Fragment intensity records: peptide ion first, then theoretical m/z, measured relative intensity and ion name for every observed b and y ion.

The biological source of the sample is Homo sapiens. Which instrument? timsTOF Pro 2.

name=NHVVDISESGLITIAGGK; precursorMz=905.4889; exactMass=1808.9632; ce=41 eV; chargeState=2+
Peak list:
(252.11 67)[b2] (261.16 65)[y3] (332.19 59)[y4]
(351.18 64)[b3] (450.25 17)[b4] (546.32 59)[y6]
(565.27 100)[b5] (659.41 64)[y7] (678.36 67)[b6]
(829.51 38)[y9] (916.55 50)[y10] (1045.59 15)[y11]
(1132.62 100)[y12] (1151.57 65)[b11] (1360.73 41)[y14]
(1365.70 33)[b13] (1459.80 15)[y15] (1558.87 42)[y16]
END

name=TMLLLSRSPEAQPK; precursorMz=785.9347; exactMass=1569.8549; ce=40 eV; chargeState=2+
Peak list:
(244.17 100)[y2] (346.18 52)[b3] (372.22 54)[y3]
(443.26 59)[y4] (459.26 43)[b4] (572.35 57)[b5]
(659.38 43)[b6] (756.39 20)[y7] (815.48 18)[b7]
(902.51 15)[b8] (912.49 27)[y8] (999.52 29)[y9]
(1112.61 86)[y10] (1128.61 41)[b10] (1199.65 29)[b11]
(1225.69 38)[y11] (1327.70 75)[b12]
END

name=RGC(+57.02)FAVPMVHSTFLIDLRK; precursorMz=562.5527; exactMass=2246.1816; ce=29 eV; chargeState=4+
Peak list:
(374.16 24)[b3] (416.30 14)[y3] (521.23 17)[b4]
(531.32 67)[y4] (592.27 100)[b5] (615.35 26)[y10^2]
(644.41 23)[y5] (664.89 27)[y11^2] (691.33 8)[b6]
(730.41 19)[y12^2] (757.49 26)[y6] (778.93 62)[y13^2]
(904.56 30)[y7] (1005.61 13)[y8] (1092.64 15)[y9]
(1229.70 6)[y10]
END

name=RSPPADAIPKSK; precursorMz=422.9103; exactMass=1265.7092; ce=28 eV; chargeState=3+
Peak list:
(219.63 16)[b4^2] (234.14 36)[y2] (244.14 33)[b2]
(286.69 65)[y5^2] (341.19 27)[b3] (362.24 50)[y3]
(438.25 31)[b4] (459.29 100)[y4] (509.28 93)[b5]
(624.31 83)[b6] (643.41 34)[y6] (695.35 45)[b7]
(758.44 23)[y7] (829.48 14)[y8]
END

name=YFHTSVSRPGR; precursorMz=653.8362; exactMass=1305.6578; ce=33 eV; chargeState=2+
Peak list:
(311.14 47)[b2] (329.19 63)[y3] (448.20 41)[b3]
(671.39 49)[y6] (758.43 100)[y7] (859.47 88)[y8]
(978.48 20)[b8]
END

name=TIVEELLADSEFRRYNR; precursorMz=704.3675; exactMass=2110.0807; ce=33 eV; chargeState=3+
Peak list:
(215.14 15)[b2] (314.21 65)[b3] (456.25 61)[y6^2]
(564.29 63)[y8^2] (572.29 40)[b5] (621.80 28)[y9^2]
(685.38 64)[b6] (770.40 75)[y12^2] (834.93 100)[y13^2]
(869.50 67)[b8] (899.45 51)[y14^2] (911.97 31)[b15^2]
(948.98 13)[y15^2] (968.99 15)[b16^2]
END

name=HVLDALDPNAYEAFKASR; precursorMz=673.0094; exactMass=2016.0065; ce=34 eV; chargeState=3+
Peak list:
(237.13 37)[b2] (325.19 94)[b6^2] (333.19 37)[y3]
(431.23 15)[b8^2] (461.28 54)[y4] (465.25 51)[b4]
(488.25 100)[b9^2] (521.77 78)[y9^2] (536.28 35)[b5]
(608.35 63)[y5] (627.32 42)[y11^2] (649.37 37)[b6]
(679.39 55)[y6] (684.83 42)[y12^2] (741.37 15)[y13^2]
(764.39 15)[b7] (808.43 37)[y7] (890.95 32)[y16^2]
(1046.53 31)[b10] (1253.63 17)[y11]
END

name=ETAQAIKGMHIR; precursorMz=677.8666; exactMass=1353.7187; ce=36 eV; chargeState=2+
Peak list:
(288.20 49)[y2] (425.26 38)[y3] (430.19 76)[b4]
(501.23 100)[b5] (556.30 35)[y4] (613.32 97)[y5]
(614.31 75)[b6] (741.42 35)[y6] (742.41 50)[b7]
(799.43 32)[b8] (854.50 18)[y7] (925.54 44)[y8]
(1053.60 61)[y9] (1067.53 15)[b10] (1124.64 29)[y10]
(1180.61 19)[b11]
END

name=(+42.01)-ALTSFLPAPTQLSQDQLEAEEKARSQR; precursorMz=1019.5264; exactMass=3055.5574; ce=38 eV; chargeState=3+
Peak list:
(328.19 67)[b3] (415.22 59)[b4] (562.29 30)[b5]
(675.37 100)[b6] (1107.56 14)[y19^2] (1143.08 71)[y20^2]
(1191.60 97)[y21^2] (1248.15 47)[y22^2] (1321.68 87)[y23^2]
(1365.20 73)[y24^2]
END

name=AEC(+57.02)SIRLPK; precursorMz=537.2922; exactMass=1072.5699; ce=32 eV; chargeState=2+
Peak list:
(244.17 60)[y2] (357.25 56)[y3] (361.12 64)[b3]
(513.35 53)[y4] (626.43 49)[y5] (713.47 56)[y6]
(717.33 28)[b6] (873.50 100)[y7] (1002.54 51)[y8]
END

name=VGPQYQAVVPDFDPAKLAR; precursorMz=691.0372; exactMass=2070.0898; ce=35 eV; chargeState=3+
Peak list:
(254.15 76)[b3] (328.22 75)[y6^2] (382.21 13)[b4]
(459.26 24)[y8^2] (487.34 68)[y4] (545.27 14)[b5]
(558.37 12)[y5] (565.30 100)[y10^2] (614.84 48)[y11^2]
(655.42 60)[y6] (664.37 27)[y12^2] (673.33 27)[b6]
(744.37 33)[b7] (770.45 31)[y7] (843.44 30)[b8]
(845.45 12)[y15^2] (917.52 15)[y8] (942.50 24)[b9]
(1032.55 80)[y9] (1129.60 12)[y10] (1228.67 40)[y11]
(1327.74 13)[y12]
END

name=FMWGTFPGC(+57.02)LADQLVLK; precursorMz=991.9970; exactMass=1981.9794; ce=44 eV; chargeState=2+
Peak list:
(465.20 31)[b3] (522.22 100)[b4] (770.33 30)[b6]
(1059.59 54)[y9] (1213.66 33)[y11] (1360.73 16)[y12]
(1461.78 37)[y13]
END